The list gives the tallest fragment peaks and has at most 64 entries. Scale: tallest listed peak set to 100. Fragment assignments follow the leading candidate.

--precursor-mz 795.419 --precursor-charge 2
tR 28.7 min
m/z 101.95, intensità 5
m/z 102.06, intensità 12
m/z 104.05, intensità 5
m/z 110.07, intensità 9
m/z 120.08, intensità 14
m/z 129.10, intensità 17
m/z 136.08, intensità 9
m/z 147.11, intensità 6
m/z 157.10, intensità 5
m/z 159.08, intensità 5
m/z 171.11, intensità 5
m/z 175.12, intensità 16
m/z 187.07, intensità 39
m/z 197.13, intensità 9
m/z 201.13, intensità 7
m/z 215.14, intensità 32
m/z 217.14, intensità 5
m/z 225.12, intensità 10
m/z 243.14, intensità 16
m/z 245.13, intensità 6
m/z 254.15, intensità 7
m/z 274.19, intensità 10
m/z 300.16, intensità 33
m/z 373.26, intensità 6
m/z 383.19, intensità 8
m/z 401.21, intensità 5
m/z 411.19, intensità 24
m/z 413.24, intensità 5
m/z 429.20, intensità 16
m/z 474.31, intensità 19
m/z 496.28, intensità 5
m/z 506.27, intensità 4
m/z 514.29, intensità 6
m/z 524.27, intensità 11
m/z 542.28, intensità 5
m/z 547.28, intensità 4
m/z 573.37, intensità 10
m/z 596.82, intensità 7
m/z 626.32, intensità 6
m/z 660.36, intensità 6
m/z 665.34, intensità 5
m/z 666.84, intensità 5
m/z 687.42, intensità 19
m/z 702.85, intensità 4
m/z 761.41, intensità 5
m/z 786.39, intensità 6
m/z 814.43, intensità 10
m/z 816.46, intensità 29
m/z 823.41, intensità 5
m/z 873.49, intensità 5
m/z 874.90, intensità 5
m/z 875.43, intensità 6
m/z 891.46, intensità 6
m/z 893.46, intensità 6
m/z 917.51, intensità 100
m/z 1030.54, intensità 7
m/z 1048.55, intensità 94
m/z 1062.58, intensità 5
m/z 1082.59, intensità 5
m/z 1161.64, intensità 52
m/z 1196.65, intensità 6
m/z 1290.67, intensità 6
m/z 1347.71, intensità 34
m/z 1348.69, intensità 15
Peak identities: y1 +R 175.12 | y2 +V 274.19 | y3 +V 373.26 | y4 +T 474.31 | y5 +V 573.37 | y6 +N 687.42 | y7 +E 816.46 | y8 +T 917.51 | y9 +M 1048.55 | y10 +L 1161.64 | y11 +E 1290.67 | y12 +G 1347.71 | b2 +EL 243.14 | b3 +G 300.16 | b4 +E 429.20 | b5 +L 542.28 | y9-H2O 1030.54 | y12-H2O++ 665.34 | b2-H2O 225.12 | b4-H2O 411.19 | b5-H2O 524.27 | a1 102.06 | a2 215.14 | a4 401.21 | a5 514.29 | GE-CO internal 159.08 | LG internal 171.11 | GE internal 187.07 | VT internal 201.13 | LM-CO internal 217.14 | LM internal 245.13 | LGEL internal 413.24 | imm M 104.05
Peptide call: ELGELMTENVTVVR - 0.99
Mods: none; Elemental formula: C67H116N18O24S; Theoretical neutral mass: 1588.8131 Da; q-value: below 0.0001; Source protein: succinate dehydrogenase (DEACI_2530, A0A8S0X5Q6); Species: Acididesulfobacillus acetoxydans; Order not shown by the fragments: E1-L2

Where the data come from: Origin (species): Acididesulfobacillus acetoxydans. Sample details: strain: DSM 29876; material: cells; medium: anoxic basal medium with glycerol and yeast extract; time: mid-exponential phase; treatment: nitrate as electron acceptor (20 mM nitrate). Enzyme: trypsin. Acquired on Orbitrap Exploris 480 with HCD.